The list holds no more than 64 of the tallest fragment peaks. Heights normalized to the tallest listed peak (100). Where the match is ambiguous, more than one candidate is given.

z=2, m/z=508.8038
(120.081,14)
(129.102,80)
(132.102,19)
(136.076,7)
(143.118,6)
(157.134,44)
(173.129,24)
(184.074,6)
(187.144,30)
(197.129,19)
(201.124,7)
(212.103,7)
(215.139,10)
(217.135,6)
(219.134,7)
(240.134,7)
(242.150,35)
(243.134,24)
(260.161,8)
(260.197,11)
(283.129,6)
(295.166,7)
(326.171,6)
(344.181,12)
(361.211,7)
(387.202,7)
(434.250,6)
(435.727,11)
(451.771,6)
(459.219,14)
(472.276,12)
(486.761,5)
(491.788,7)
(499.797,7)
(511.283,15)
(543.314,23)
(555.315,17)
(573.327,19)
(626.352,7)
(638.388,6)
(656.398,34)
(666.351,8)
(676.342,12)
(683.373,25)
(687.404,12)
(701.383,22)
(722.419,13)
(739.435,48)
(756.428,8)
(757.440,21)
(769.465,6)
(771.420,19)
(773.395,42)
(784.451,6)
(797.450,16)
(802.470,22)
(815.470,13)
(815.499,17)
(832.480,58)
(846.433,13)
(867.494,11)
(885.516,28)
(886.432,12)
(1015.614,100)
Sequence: AIKTELTQI
Probability: 0.99
Modifications: none | Chemical formula: C45H81N11O15 | Theoretical neutral mass: 1015.5914 Da | Precursor mass error: +1.7 ppm | Share of listed intensity explained: 33% | Bond coverage: 5 of 8 | Species: Homo sapiens | Precursor neutral mass: 1015.593 Da
What each peak is: 132.102 [y(1)], 260.161 [y(2)], 361.211 [y(3)], 832.480 [y(7)], 543.314 [b(5)], 656.398 [b(6)], 757.440 [b(7)], 242.150 [y(2)-H2O], 243.134 [y(2)-NH3], 344.181 [y(3)-NH3], 638.388 [b(6)-H2O], 739.435 [b(7)-H2O], 867.494 [b(8)-H2O], 434.250 [b(8)-H2O²⁺], 157.134 [a(2)], 499.797 [p-H2O²⁺], 472.276 [int. IKTE]

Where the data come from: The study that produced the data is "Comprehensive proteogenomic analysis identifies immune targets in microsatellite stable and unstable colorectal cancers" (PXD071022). The biological material was derived from Homo sapiens. Conditions of this sample: material: primary tumor tissue (colon); clinical group: colorectal adenocarcinoma; extract: HLA class I peptides (W6/32 immunoprecipitation). The samples were not digested with a protease. The mass spectrometer used for acquisition was Orbitrap Ascend.